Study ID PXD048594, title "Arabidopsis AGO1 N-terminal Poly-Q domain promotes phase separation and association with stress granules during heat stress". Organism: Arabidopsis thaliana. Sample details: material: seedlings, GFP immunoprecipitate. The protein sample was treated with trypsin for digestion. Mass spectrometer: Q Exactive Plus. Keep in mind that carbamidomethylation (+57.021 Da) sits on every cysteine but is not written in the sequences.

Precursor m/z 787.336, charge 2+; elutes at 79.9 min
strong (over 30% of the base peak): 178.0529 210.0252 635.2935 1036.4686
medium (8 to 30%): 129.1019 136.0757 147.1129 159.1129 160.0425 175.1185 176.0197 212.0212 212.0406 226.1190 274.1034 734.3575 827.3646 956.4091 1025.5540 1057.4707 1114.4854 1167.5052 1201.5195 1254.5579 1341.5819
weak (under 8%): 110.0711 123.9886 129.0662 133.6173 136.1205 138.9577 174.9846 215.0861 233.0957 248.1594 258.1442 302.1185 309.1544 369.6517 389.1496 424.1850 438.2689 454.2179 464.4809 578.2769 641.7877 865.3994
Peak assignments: 175.1185: y1 +R, 578.2769: y6, 635.2935: y7 +G, 734.3575: y8 +V, 865.3994: y9 +M, 1036.4686: y11 +GN, 1167.5052: y12 +M, 1254.5579: y13 +S, 1341.5819: y14 +S, 233.0957: b2 +MT, 215.0861: b2-H2O, 302.1185: b3-H2O, 389.1496: b4-H2O
Candidate: MTSSMGNMVGGGTMGR (99%)
PTMs: none; Matched intensity: 29%; Backbone bonds with an ion: 9 of 15; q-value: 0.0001; Observed mass: 1572.657 Da; Residues the ladder does not order: M1-T2, G6-N7, G11-G15
Probably mixed in: EGSVSGTESEFSMAR (2+), giving 274.1034: b3, 956.4091: y8, 1114.4854: y10, 1201.5195: y11